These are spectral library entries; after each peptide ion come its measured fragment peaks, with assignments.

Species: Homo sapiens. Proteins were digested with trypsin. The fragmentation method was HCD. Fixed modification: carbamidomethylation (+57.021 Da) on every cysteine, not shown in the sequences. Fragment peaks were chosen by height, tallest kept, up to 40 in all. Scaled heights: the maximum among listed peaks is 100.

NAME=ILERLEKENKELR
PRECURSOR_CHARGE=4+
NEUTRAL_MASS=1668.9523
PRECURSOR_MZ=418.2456
              mz    INTENSITY [%]            label
         129.102              100
         149.023               70
         110.071               58
         519.629               53           y12+++
         120.081               47
         175.118               36              y1+
         288.202               33              y2+
         659.385               25              y5+
         199.179               25              a2+
         514.287               23         y8-H2O++
         476.259               20
         481.931               19           y11+++
         279.133               18
         147.112               17
         579.287               17
         513.952               16
         641.357               15
         545.334               15              y4+
         102.055               15       E immonium
         136.075               13
         769.451               12
         642.351               12          y5-NH3+
         440.744               12
         130.086               12
         304.160               11
         200.138               11
         183.112               10
         399.232               10          y3-H2O+
         226.117               10
         158.091               10          y1-NH3+
         449.751                9         y7-H2O++
         658.377                9
         788.425                9              y6+
         240.133                9
         197.128                6
         228.133                6
         660.380                6
         215.138                5
         201.123                5
         112.087                5   R-NH3 immonium
END
Confidence: almost certain

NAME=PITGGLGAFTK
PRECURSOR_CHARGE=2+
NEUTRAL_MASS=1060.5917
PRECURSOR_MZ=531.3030
              mz    INTENSITY [%]            label
         234.124              100
         183.149               97              a2+
         851.461               78              y9+
         798.381               73
         667.341               54
         120.081               39       F immonium
          86.097               36     L/I immonium
         211.144               33              b2+
         554.257               32
         262.118               31
         439.229               27
          88.040               26
         104.053               20
         393.158               18
         955.431               15
         173.128               15
         750.413               15              y8+
         217.097               13
         175.120               11
         964.545               10             y10+
         130.065               10
         522.299                9     parent-H2O++
         147.112                9              y1+
         478.223                8
         175.087                8
         858.490                8
         129.102                8          y1-H2O+
         130.086                8          y1-NH3+
         523.293                7
          87.056                6
         312.190                6              b3+
         745.411                6
         372.160                6
         136.076                6
         251.122                5
         248.160                5              y2+
         133.043                5
         175.107                5
         395.229                5              y3+
         693.392                5              y7+
END
Confidence: almost certain

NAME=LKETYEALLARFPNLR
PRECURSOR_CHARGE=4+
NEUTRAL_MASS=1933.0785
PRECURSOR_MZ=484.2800
              mz    INTENSITY [%]            label
         493.798              100             y8++
         120.081               92       F immonium
         136.076               82       Y immonium
         175.119               76              y1+
         288.203               68              y2+
         129.102               66
         437.255               49             y7++
         550.342               49             y9++
         585.859               48            y10++
         102.055               43       E immonium
         157.134               37   internal AL-CO
         110.072               31
         557.302               30
         856.470               27          y7-NH3+
         651.382               25
         646.365               25              y5+
         499.296               24              y4+
         115.087               23
         504.316               21
         185.129               20      internal AL
         279.154               20
         199.181               19
         785.439               12          y6-NH3+
         130.087               11
         325.268               10
         266.187               10
         112.087                9   R-NH3 immonium
         324.203                9
         197.128                9
         324.265                9
         265.118                9      internal TY
         465.387                8
         295.246                8
         281.666                8
         460.249                8
         813.471                8
         158.092                8          y1-NH3+
         171.149                8
         650.377                8            y11++
         641.373                8        y11-H2O++
END
Confidence: highly likely